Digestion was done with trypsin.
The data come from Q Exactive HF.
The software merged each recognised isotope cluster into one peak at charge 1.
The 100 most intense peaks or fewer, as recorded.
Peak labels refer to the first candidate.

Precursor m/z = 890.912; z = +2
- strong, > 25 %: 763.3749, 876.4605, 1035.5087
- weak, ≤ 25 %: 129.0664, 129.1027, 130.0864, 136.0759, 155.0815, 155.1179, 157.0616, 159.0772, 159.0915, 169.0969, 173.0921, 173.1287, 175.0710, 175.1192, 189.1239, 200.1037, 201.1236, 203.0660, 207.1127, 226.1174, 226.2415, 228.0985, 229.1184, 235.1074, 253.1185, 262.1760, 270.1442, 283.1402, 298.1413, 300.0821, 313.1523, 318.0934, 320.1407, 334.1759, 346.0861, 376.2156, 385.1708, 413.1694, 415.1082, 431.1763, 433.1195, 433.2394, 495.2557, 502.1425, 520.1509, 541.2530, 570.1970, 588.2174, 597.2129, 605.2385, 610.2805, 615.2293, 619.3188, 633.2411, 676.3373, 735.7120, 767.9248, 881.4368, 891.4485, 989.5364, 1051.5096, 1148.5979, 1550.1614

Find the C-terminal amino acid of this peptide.
Lysine, symbol K.

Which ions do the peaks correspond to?
495.2557 = y(4), 610.2805 = y(5) +D, 881.4368 = y(8) +SAI, 1035.5087 = y(10) +PG, 1148.5979 = y(11) +I, 203.0660 = b(2) +SD, 318.0934 = b(3) +D, 433.1195 = b(4) +D, 520.1509 = b(5) +S, 633.2411 = b(6) +I, 129.1027 = y(1)-H2O, 130.0864 = y(1)-NH3, 300.0821 = b(3)-H2O, 415.1082 = b(4)-H2O, 502.1425 = b(5)-H2O, 615.2293 = b(6)-H2O, 175.0710 = a(2), 605.2385 = a(6), 155.0815 = int(PG), 159.0772 = int(SA), 173.1287 = int(SI-CO), 201.1236 = int(SI), 229.1184 = int(ID), 313.1523 = int(PGSA), 346.0861 = int(DDD), 431.1763 = int(DDSI), 136.0759 = immonium Y

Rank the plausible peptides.
SDDDSIIPGSAIDQYGK
Confidence: 0.99

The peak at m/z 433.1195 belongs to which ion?
You are looking at b(4) at m/z 433.1195, which corresponds to the first 4 residues (SDDD), charge 1+.

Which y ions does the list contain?
y4, y5, y8, y10 and y11.